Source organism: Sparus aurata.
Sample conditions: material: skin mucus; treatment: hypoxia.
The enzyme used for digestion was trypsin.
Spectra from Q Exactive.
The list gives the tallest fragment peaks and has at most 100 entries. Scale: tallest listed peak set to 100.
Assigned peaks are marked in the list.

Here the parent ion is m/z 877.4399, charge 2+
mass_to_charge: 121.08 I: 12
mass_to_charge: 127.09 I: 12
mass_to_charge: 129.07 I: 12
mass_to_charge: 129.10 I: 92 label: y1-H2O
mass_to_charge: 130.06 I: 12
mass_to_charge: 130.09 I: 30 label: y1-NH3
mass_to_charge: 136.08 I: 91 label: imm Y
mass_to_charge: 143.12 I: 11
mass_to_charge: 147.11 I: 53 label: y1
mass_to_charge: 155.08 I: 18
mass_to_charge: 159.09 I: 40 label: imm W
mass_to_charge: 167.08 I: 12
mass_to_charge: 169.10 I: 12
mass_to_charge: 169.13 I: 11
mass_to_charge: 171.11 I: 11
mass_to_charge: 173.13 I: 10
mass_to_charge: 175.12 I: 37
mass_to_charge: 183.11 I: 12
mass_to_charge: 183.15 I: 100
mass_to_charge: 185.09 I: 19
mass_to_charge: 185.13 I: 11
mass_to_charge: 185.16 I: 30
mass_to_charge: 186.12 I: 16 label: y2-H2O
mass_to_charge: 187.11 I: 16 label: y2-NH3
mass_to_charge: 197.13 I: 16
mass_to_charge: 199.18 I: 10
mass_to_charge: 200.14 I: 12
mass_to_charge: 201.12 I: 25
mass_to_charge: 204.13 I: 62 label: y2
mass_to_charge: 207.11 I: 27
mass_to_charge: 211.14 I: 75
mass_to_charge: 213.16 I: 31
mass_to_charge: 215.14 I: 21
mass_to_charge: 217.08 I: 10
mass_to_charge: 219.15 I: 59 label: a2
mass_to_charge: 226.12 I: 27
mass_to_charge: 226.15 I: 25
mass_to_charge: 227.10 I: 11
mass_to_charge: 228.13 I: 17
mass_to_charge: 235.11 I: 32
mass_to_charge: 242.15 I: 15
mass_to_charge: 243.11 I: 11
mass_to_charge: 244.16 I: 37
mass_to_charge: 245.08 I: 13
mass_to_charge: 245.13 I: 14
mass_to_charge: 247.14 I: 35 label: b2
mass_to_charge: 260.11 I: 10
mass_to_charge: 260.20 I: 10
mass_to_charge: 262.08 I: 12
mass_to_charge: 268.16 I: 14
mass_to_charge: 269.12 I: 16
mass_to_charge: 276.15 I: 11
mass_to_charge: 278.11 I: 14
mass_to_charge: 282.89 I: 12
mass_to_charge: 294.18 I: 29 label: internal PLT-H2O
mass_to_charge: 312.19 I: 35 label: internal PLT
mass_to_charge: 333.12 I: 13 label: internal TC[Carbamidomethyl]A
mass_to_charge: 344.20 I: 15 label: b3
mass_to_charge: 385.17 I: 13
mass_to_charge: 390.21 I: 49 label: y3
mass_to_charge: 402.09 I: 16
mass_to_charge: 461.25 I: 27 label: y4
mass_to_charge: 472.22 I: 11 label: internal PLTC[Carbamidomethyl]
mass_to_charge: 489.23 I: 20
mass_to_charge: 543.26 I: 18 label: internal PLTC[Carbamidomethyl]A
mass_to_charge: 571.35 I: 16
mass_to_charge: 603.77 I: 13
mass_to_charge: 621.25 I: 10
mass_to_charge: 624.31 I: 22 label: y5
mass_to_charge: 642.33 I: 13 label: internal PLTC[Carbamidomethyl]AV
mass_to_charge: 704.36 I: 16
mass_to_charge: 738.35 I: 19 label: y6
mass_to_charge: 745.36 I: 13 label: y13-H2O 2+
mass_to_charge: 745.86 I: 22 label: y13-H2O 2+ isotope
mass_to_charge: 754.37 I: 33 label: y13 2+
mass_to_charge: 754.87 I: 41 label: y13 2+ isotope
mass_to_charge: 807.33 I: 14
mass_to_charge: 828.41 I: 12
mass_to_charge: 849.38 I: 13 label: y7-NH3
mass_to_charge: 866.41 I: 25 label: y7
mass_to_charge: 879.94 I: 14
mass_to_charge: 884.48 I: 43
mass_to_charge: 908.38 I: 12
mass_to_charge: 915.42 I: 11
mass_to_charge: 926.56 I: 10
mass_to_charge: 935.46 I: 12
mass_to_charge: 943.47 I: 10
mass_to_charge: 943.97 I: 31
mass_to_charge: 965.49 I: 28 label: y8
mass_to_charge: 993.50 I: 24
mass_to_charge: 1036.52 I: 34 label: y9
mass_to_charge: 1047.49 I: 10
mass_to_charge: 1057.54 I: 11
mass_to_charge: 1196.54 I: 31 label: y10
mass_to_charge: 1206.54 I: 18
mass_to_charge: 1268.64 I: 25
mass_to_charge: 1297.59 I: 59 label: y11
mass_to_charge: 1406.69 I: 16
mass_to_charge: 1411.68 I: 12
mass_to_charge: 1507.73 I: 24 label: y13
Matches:
1. VFPLTC[Carbamidomethyl]AVQNYAWGK - 0.99
Mods: carbamidomethylation on C6
Molecular formula: C82H120N20O21S
Error: -0.3 ppm
Bond coverage: 13 of 14
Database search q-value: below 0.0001
Taxon: Sparus aurata
Precursor neutral mass: 1752.865 Da